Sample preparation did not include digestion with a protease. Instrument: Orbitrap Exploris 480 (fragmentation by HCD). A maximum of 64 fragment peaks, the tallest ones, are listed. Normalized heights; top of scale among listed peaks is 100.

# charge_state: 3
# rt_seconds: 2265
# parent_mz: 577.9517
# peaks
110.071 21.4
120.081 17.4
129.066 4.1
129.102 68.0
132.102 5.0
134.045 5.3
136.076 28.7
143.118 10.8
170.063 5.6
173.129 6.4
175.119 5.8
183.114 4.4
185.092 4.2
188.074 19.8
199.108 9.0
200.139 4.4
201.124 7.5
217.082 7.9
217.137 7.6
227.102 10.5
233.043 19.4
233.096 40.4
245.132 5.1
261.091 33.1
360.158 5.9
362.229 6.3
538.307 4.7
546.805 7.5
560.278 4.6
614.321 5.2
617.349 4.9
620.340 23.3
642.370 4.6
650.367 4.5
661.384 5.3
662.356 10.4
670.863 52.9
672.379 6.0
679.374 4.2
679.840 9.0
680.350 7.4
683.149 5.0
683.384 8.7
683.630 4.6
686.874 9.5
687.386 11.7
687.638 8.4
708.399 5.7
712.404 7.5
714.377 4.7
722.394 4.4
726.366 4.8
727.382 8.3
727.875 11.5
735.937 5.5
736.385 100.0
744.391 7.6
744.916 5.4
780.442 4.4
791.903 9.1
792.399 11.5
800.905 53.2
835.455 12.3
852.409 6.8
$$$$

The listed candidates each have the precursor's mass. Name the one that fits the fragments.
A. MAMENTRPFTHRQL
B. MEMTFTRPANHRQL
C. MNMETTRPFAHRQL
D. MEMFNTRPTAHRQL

Candidate B. Series b and y, matched ions: 2 for A, 8 for B, 2 for C and 5 for D.

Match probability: 99%
Marked peaks: 132.102 y_1, 835.455 y_7, 546.805 y_9++, 620.340 y_10++, 670.863 y_11++, 736.385 y_12++, 800.905 y_13++, 261.091 b_2, 662.356 y_11-NH3++, 727.382 y_12-H2O++, 727.875 y_12-NH3++, 791.903 y_13-H2O++, 792.399 y_13-NH3++, 233.096 a_2, 110.071 H immonium, 120.081 F immonium